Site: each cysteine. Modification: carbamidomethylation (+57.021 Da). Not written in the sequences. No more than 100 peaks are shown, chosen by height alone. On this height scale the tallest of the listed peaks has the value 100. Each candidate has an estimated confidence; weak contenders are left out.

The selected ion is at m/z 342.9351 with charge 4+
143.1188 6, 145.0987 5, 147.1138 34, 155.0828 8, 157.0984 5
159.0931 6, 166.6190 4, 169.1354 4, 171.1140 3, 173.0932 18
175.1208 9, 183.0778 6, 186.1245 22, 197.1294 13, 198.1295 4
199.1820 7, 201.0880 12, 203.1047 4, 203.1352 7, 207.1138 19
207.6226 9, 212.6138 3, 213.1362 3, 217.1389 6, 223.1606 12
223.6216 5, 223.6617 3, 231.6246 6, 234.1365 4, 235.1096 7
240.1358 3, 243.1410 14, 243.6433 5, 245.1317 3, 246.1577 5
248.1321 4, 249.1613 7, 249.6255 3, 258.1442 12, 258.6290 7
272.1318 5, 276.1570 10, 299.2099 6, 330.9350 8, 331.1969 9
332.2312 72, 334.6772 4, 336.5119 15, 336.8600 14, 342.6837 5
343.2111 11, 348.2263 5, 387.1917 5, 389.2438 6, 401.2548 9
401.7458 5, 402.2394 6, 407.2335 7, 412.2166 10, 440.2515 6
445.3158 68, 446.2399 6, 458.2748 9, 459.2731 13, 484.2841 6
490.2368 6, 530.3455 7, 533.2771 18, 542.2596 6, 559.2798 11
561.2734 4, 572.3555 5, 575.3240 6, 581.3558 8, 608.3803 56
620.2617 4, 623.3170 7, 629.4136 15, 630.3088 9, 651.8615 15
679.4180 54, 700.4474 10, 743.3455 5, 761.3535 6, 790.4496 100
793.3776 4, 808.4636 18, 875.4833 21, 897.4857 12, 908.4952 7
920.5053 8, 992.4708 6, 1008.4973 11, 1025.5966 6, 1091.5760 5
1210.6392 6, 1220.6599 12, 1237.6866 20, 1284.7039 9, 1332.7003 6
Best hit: MKETAEAYLGKK, 99%
Mods: none
Monoisotopic mass: 1367.7119 Da
Intensity explained: 56%
Bonds covered: 8 of 11
Protein: Endoplasmic reticulum chaperone BiP (HSPA5, P11021)
Observed mass: 1367.711 Da
Fragment ions:
- int(LG-CO), 143.1188
- int(TA-CO), 145.0987
- y1, 147.1138
- int(TA-H2O), 155.0828
- y3 2+, 166.6190
- int(LG), 171.1140
- int(TA), 173.0932
- int(AE-H2O), 183.0778
- int(GK), 186.1245
- int(AE), 201.0880
- int(AY-CO), 207.1138
- y4 2+, 223.1606
- y4 2+ 13C, 223.6617
- int(AY), 235.1096
- int(KE-H2O), 240.1358
- int(KE), 258.1442
- b5-H2O 2+, 272.1318
- int(LGK), 299.2099
- y3, 332.2312
- y8 2+, 440.2515
- y4, 445.3158
- b4, 490.2368
- a5, 533.2771
- b5, 561.2734
- y5, 608.3803
- y6, 679.4180
- b7-H2O, 743.3455
- b7, 761.3535
- y7-H2O, 790.4496
- y7, 808.4636
- y10-H2O, 1091.5760
- y11-NH3, 1220.6599
- y11, 1237.6866

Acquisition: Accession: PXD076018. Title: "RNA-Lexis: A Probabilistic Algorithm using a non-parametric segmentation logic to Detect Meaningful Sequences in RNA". The biological material was derived from Homo sapiens. The digesting enzyme was trypsin. The experiment used Orbitrap Exploris 480 as its mass spectrometer. Where isotope peaks gave a fragment's charge, it was converted to its singly charged m/z.